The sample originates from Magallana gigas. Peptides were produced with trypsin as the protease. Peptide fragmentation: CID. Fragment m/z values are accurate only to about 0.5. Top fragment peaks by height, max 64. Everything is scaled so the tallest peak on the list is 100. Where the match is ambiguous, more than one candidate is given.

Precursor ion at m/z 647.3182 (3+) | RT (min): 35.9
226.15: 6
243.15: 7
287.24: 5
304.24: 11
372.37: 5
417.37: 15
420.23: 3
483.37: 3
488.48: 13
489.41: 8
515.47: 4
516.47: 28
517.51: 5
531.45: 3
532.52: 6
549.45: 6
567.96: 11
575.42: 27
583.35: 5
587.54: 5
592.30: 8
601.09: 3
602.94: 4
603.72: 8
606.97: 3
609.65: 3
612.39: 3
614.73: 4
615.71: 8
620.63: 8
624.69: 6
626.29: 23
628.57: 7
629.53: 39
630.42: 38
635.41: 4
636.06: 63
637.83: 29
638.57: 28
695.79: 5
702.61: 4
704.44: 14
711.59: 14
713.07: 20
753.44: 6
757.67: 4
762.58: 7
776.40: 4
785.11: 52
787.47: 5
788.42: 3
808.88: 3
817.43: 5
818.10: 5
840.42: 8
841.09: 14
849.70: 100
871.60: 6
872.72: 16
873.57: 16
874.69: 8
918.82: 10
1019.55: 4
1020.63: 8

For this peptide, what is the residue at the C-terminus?
Arginine, R.

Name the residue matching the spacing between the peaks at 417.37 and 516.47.
Gap 99.10: valine (V), residue mass 99.07.

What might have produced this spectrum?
{"NQEFM[+15.9949]KQM[+15.9949]NQIVLER": "almost certain, 99%"}

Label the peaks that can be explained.
- y2, 304.24
- y3, 417.37
- y4, 516.47
- y5, 629.53
- y6, 757.67
- y7, 871.60
- y10++, 637.83
- y11++, 711.59
- y12++, 785.11
- y13++, 849.70
- b2, 243.15
- b3, 372.37
- b9++, 592.30
- b11++, 713.07
- b12++, 762.58
- y2-NH3, 287.24
- b2-NH3, 226.15
- y4 iso1, 517.51

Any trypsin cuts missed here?
The number of missed sites is 1: after K6.

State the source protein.
ribonuclease H (CGI_10021260, K1RAT8), residues 16 to 30; the same sequence is also encoded elsewhere (other genes: 2).

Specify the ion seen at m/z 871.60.
What appears at m/z 871.60 is y7, namely the last 7 residues (NQIVLER), charge 1+.

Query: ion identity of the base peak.
m/z 849.70 represents y13++, namely the last 13 residues (EFMKQMNQIVLER), charge 2+.